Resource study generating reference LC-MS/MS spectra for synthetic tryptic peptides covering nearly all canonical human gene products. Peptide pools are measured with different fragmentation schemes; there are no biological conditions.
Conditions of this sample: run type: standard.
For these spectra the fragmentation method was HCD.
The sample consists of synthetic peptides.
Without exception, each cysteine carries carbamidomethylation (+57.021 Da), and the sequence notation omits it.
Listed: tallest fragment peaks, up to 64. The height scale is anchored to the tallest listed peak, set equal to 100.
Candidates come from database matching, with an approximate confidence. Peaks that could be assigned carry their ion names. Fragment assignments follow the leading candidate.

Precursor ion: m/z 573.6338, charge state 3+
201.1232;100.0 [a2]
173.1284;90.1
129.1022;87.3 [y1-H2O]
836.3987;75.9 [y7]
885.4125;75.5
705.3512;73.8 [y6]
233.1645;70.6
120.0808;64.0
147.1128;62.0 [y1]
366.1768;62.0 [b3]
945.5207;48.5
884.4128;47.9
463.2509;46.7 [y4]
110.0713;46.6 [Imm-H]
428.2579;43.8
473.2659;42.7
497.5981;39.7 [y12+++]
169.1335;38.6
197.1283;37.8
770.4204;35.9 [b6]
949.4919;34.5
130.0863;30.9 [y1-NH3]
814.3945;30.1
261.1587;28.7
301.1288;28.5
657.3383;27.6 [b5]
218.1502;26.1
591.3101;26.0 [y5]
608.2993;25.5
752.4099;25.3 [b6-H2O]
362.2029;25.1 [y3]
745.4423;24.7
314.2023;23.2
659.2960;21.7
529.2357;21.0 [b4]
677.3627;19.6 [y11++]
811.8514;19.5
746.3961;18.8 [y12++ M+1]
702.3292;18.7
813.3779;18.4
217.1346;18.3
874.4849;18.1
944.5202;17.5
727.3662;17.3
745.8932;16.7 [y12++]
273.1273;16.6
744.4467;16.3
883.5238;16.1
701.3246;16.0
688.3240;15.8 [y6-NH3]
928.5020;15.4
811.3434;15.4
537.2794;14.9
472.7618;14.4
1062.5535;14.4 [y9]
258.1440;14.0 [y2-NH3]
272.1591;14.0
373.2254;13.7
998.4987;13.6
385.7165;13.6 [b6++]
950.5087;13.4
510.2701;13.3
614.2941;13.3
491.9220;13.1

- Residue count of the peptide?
  14 residues long.

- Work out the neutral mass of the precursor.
  Evaluating 3 × (m/z − 1.00728) gives 1717.880 Da.

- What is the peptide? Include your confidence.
  DLHYKLIMNQTSQK
ID confidence: 99%